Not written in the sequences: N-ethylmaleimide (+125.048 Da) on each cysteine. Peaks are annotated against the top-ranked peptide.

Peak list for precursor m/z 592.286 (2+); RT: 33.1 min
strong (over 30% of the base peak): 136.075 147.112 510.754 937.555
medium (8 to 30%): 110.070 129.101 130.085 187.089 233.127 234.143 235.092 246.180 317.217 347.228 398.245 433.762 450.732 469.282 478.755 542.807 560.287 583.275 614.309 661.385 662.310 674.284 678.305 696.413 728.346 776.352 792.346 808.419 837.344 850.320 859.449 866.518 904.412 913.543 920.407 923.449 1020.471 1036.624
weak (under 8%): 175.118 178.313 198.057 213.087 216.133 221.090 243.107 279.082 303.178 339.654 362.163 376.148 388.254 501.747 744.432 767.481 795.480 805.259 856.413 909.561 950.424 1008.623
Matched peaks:
m/z 147.112: y1 +K
m/z 234.143: y2 +S
m/z 347.228: y3 +L
m/z 661.385: y7
m/z 808.419: y8 +M[Oxidation]
m/z 923.449: y9 +D
m/z 510.754: y10++ +P
m/z 376.148: b3 +YPD
m/z 837.344: b8
m/z 950.424: b9 +L
m/z 129.101: y1-H2O
m/z 130.085: y1-NH3
m/z 216.133: y2-H2O
m/z 859.449: y9-CH4SO
m/z 478.755: y10-CH4SO++
m/z 501.747: y10-H2O++
m/z 233.127: a2
m/z 560.287: p-CH4SO++
m/z 583.275: p-H2O++
m/z 136.075: imm Y
Sequences that fit:
* YPDM[Oxidation]GSAVLSK [99%]
Mods: oxidation on M4 | Elemental formula: C51H82N12O18S | Intensity explained: 45% | Bond coverage: 7 of 10 | Order not shown by the fragments: G5-V8
Probable co-eluting peptide: LRGQLQVAAVK (2+, m/z 591.87): y2 246.180, y3 317.217, y4 388.254, b6 696.413, b7 795.480, b8 866.518, y9 913.543, b9 937.555, b10 1036.624

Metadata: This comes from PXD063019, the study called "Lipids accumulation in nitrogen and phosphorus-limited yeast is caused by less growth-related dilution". Organisms in this study: Yarrowia lipolytica and Rhodotorula toruloides. Sample conditions: strain: IFO0880; material: cells; method: label-free data-dependent acquisition, Orbitrap Fusion Lumos. Enzyme: trypsin. Fragmentation technique: HCD.